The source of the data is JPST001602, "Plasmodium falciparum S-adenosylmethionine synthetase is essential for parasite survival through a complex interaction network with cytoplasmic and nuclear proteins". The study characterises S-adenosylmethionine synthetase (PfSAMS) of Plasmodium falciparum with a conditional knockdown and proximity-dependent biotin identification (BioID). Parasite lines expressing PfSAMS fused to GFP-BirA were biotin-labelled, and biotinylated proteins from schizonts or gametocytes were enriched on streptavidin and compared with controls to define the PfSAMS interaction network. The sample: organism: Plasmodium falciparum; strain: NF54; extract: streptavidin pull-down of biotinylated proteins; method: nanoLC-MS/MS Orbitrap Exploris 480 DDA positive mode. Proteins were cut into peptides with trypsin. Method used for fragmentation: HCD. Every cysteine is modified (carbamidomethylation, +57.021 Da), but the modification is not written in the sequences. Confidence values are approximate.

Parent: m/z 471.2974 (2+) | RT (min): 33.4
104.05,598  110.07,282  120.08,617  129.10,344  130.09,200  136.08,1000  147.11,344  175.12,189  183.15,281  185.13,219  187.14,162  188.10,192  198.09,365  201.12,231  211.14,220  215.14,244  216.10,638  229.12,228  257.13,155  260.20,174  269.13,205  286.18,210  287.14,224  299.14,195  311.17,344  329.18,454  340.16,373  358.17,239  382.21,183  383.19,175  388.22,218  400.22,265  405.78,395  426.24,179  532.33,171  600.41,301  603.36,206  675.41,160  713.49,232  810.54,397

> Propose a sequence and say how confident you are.
MPIIQVLK, confident

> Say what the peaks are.
mz,ion
104.05,imm(M)
810.54,y7
405.78,y7 2+
147.11,y1
129.10,y1-H2O
600.41,y5
713.49,y6
130.09,y1-NH3
260.20,y2

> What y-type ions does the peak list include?
y1, y2, y5, y6 and y7.

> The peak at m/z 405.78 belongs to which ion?
m/z 405.78 corresponds to y7 2+, i.e. the last 7 residues (PIIQVLK), charge 2+.